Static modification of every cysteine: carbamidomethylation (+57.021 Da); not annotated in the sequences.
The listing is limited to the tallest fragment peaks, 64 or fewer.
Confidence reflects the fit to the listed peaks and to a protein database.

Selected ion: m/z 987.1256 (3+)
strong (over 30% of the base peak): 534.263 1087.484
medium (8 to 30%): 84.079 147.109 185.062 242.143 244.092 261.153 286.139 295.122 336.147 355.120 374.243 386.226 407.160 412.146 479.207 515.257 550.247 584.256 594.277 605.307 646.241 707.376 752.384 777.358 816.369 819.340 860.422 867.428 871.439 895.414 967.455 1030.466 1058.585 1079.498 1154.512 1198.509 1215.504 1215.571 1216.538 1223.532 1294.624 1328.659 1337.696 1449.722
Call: EDQGISFTEFSYNLLQGYDFACLNK
Probability correct: 90%
Other candidates: -
Calculated mass: 2958.3382 Da
Precursor error: +5.7 ppm
Matched intensity: 40%
Protein: Tyrosine--tRNA ligase (tyrS, P0AGK0)
Protein positions: 164-188
Organism: Escherichia coli
Fragment matches:
immonium K-NH3: 84.079
y2+: 261.153
b3-H2O+: 355.120
y3+: 374.243
b4-H2O+: 412.146
y4+: 534.263
y5+: 605.307
y6+: 752.384
y8+: 1030.466
y9+: 1087.484
b10+: 1154.512
y10-NH3+: 1198.509
b11-H2O+: 1223.532

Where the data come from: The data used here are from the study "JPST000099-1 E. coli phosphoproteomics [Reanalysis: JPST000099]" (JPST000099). This one is from Escherichia coli. Peptides were produced with trypsin as the protease. Which instrument? TripleTOF 5600.